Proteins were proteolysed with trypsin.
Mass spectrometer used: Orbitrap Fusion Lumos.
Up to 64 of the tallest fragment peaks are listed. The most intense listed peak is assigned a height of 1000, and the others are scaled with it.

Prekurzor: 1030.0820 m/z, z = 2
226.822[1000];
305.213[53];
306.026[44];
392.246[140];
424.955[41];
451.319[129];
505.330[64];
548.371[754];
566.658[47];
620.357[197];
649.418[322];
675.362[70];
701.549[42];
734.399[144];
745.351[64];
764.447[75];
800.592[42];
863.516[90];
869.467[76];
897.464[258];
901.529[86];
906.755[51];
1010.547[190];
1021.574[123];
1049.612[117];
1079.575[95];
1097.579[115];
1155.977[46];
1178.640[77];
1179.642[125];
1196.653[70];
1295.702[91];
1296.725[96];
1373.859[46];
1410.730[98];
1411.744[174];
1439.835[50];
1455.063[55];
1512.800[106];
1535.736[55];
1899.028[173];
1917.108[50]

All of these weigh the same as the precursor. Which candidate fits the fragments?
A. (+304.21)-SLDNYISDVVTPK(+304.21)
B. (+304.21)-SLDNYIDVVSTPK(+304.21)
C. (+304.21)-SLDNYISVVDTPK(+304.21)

Best fit: C

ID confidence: confident
Peak labels: 305.213 = intact tag, 392.246 = b1, 451.319 = y1, 505.330 = b2, 548.371 = y2, 620.357 = b3, 649.418 = y3, 734.399 = b4, 764.447 = y4, 863.516 = y5, 869.467 = a5, 897.464 = b5, 1010.547 = b6, 1021.574 = precursor-NH3++, 1049.612 = y7, 1079.575 = b7-H2O, 1097.579 = b7, 1178.640 = b8-H2O, 1196.653 = b8, 1410.730 = b10